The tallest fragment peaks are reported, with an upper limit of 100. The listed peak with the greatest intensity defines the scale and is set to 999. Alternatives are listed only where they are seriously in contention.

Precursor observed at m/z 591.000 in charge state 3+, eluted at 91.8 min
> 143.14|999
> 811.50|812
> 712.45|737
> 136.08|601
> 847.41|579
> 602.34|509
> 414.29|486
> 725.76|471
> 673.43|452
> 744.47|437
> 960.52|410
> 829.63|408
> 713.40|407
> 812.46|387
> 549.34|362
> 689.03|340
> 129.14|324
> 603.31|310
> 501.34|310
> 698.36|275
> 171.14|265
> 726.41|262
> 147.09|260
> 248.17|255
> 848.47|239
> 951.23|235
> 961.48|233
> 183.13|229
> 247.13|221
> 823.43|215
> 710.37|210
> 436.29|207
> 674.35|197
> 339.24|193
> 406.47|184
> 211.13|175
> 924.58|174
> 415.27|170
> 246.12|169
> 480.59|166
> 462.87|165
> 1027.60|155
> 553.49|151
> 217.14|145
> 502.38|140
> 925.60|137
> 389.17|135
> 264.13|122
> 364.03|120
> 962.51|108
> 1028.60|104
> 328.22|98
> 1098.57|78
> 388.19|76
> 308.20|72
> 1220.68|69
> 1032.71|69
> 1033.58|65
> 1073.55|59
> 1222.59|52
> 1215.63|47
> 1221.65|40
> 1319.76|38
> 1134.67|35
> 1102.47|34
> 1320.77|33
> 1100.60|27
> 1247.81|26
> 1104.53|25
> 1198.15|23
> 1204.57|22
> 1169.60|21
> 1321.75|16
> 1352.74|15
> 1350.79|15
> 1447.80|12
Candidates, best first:
#1 LPPLQYVLCAATSPAVK (confidence 99%)
Mods: none
Elemental formula: C82H135N19O22S
Calculated mass: 1769.9750 Da
Matched intensity: 64%
Cleavages seen: 15 of 16
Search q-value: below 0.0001
Taxon: Mus musculus
Labelled peaks:
147.09: y1
246.12: y2
414.29: y4
501.34: y5
602.34: y6
673.43: y7
744.47: y8
847.41: y9
960.52: y10
480.59: y10^2
1222.59: y12
1350.79: y13
829.63: y16^2
211.13: b2
308.20: b3
549.34: b5
712.45: b6
811.50: b7
406.47: b7^2
924.58: b8
462.87: b8^2
1027.60: b9
1098.57: b10
1169.60: b11
129.14: y1-H2O
726.41: y8-H2O
1204.57: y12-H2O
183.13: a2
136.08: imm Y
415.27: y4 iso1
502.38: y5 iso1
674.35: y7 iso1
713.40: b6 iso1
812.46: b7 iso1
848.47: y9 iso1
961.48: y10 iso1
1028.60: b9 iso1

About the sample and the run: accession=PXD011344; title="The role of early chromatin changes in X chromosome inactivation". The sample material stems from Mus musculus. The sample: strain: TX1072 female embryonic stem cell line or derived clone; material: embryonic stem cell nuclear extract; extract: anti-FLAG immunoprecipitation, on-bead digest. Proteins were digested with trypsin. Mass spectrometer: Orbitrap Fusion. Fragmentation method: HCD. The fragment scans are low resolution (about ±0.5 m/z).